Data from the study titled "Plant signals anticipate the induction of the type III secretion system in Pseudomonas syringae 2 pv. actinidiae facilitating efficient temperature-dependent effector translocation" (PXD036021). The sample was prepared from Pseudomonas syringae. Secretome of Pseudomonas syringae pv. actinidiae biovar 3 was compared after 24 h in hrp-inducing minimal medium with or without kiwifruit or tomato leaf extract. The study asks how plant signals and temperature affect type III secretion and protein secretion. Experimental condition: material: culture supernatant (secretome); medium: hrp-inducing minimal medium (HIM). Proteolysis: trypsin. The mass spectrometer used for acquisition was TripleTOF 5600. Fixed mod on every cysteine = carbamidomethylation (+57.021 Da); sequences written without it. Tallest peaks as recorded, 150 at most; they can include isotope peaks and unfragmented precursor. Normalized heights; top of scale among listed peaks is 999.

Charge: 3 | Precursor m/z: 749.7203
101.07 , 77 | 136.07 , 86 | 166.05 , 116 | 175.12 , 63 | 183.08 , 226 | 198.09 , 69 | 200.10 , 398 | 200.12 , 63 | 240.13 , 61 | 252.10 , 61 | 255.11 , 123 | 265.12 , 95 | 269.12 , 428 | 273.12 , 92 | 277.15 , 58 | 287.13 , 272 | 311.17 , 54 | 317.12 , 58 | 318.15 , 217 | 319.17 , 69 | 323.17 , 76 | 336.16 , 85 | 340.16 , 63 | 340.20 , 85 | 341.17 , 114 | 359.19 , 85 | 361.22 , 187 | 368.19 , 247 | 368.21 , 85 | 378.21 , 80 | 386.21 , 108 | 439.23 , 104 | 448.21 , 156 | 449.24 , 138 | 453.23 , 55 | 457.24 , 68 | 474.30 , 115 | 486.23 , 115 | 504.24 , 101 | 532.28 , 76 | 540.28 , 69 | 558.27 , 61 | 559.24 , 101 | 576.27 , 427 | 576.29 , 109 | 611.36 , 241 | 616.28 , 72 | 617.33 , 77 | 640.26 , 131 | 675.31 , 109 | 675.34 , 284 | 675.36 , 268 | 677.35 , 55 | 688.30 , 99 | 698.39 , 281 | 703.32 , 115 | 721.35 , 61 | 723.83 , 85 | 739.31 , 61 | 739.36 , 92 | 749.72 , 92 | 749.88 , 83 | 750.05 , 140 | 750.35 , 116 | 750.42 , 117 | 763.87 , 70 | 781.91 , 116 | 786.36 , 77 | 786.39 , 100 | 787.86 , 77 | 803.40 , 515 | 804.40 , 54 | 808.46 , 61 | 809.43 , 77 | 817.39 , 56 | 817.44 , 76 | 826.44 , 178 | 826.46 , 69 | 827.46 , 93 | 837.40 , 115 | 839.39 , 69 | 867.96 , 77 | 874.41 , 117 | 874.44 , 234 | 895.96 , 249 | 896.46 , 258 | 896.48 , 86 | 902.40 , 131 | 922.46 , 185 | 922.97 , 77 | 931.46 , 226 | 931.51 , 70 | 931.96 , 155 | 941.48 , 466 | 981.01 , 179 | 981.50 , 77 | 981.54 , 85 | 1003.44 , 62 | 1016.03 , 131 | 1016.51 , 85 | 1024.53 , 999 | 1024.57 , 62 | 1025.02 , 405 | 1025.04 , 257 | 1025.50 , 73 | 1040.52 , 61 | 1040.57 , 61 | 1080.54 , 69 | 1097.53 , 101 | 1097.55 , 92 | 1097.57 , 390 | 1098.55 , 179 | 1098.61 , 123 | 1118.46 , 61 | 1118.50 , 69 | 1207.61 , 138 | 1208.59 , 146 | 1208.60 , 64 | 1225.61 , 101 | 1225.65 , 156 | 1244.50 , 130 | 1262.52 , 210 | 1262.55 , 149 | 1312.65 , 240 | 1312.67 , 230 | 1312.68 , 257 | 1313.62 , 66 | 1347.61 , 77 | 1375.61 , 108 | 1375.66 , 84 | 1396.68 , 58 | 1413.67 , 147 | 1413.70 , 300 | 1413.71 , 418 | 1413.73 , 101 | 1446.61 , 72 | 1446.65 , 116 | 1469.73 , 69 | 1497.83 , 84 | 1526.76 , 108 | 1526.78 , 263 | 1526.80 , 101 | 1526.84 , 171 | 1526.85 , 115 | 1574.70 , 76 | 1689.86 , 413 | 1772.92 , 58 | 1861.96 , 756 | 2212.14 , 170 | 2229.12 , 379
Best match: AQSVATYLTSQGVDQSHLSVR
Confidence: 0.99
Other contenders: none close
Modifications: none | Chemical formula: C95H155N29O34 | Mass error: +4.4 ppm | Intensity explained: 45% | Bonds covered: 18 of 20 | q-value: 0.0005 | Neutral mass: 2246.139 Da | Residues whose order the peaks leave open: A1-Q2, S19-V20
Ions assigned: [(136.07, "imm Y"), (175.12, "y1"), (183.08, "b2-NH3"), (200.10, "b2"), (255.11, "int(SQG-H2O)"), (265.12, "int(TY)"), (269.12, "b3-H2O"), (273.12, "int(SQG)"), (277.15, "int(YL)"), (287.13, "b3"), (318.15, "int(ATY-H2O)"), (336.16, "int(ATY)"), (361.22, "y3"), (368.19, "b4-H2O"), (386.21, "b4"), (439.23, "b5-H2O"), (449.24, "int(ATYL)"), (457.24, "b5"), (474.30, "y4"), (540.28, "b6-H2O"), (611.36, "y5"), (698.39, "y6"), (721.35, "b7"), (749.72, "p^3"), (750.05, "p^3 isotope"), (808.46, "y7-H2O"), (809.43, "y7-NH3"), (826.44, "y7"), (895.96, "y16^2"), (896.46, "y16^2 isotope"), (922.46, "y17-H2O^2"), (931.46, "y17^2"), (931.96, "y17^2 isotope"), (941.48, "y8"), (981.01, "y18^2"), (1016.03, "y19-NH3^2"), (1024.53, "y19^2"), (1080.54, "y10-NH3"), (1097.57, "y10"), (1207.61, "b12"), (1208.59, "y11-NH3"), (1208.60, "b12 isotope"), (1225.61, "y11"), (1312.65, "y12"), (1396.68, "y13-NH3"), (1413.70, "y13"), (1526.80, "y14"), (1689.86, "y15"), (1772.92, "y16-H2O"), (1861.96, "y17")]